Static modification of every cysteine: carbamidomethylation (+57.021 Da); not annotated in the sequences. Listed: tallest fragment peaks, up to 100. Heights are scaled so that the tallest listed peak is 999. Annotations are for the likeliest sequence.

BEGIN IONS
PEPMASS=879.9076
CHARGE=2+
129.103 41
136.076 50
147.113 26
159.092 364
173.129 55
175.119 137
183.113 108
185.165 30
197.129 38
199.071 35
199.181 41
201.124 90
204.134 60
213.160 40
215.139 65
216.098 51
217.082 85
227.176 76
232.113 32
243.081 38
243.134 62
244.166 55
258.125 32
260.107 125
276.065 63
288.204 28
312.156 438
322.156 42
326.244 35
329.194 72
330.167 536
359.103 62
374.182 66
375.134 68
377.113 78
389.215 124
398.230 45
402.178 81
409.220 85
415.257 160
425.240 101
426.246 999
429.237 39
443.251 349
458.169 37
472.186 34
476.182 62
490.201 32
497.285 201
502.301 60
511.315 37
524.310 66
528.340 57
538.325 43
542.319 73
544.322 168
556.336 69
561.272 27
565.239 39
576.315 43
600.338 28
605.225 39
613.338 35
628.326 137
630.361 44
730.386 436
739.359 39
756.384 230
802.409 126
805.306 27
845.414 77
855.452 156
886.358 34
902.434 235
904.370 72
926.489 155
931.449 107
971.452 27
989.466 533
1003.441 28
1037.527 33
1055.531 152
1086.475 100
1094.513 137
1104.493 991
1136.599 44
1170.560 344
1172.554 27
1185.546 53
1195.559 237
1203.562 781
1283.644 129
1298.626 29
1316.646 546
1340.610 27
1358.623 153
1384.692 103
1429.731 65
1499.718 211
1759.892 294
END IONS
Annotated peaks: {"y(1)": 175.119, "y(3)": 329.194, "y(4)": 426.246, "y(5)": 497.285, "y(6)": 628.326, "y(7)": 756.384, "y(8)": 855.452, "y(9)": 926.489, "y(10)": 1055.531, "y(11)": 1170.560, "y(12)": 1283.644, "y(13)": 1384.692, "y(14)": 1499.718, "b(2)": 260.107, "b(3)": 375.134, "b(4)": 476.182, "b(8)": 904.370, "b(9)": 1003.441, "y(4)-NH3": 409.220, "y(7)-NH3": 739.359, "y(10)-H2O": 1037.527, "b(4)-H2O": 458.169, "b(8)-H2O": 886.358, "a(2)": 232.113, "int DTL-H2O": 312.156, "int DTL": 330.167, "int CDT-H2O": 359.103, "int CDT": 377.113, "int CDTL": 490.201}
Peptide call: VCDTLDEAVQMAPPGR - high
Calculated mass: 1757.8077 Da; Matched intensity: 36%; Bond coverage: 13 of 15; Observed mass: 1757.801 Da; Order taken from the database: V1-C2, P14-G15

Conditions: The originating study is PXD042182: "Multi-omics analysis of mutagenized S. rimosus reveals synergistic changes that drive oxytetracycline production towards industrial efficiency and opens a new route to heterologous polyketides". Sample organism: Streptomyces rimosus subsp. rimosus. Sample details: material: cells. The peptides come from proteins digested with trypsin. MS instrument: Q Exactive HF. The software merged each recognised isotope cluster into one peak at charge 1.